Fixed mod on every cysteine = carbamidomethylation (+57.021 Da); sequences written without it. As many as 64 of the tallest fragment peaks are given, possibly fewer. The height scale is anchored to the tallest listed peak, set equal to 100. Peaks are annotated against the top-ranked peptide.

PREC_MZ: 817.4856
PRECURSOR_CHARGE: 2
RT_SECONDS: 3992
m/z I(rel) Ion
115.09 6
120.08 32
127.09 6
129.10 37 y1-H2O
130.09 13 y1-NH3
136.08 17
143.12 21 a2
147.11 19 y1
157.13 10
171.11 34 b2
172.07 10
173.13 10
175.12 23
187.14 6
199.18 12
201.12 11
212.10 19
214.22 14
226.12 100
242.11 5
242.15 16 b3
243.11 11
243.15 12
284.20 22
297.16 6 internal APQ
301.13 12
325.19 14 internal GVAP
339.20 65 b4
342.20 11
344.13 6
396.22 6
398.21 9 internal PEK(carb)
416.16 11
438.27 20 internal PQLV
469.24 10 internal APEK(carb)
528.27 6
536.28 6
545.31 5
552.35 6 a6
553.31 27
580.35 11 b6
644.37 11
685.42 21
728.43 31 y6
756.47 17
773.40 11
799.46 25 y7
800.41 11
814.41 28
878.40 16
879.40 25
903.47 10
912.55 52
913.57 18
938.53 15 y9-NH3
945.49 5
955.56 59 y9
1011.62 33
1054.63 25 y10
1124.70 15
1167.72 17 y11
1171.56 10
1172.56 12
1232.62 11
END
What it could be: {"GLAPQLVGVAPEK(carb)AIK": "80%", "none of these": "20%"}

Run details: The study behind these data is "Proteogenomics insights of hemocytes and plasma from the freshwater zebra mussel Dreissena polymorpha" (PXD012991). organism=Dreissena polymorpha. Digested with trypsin. Spectra from Q Exactive.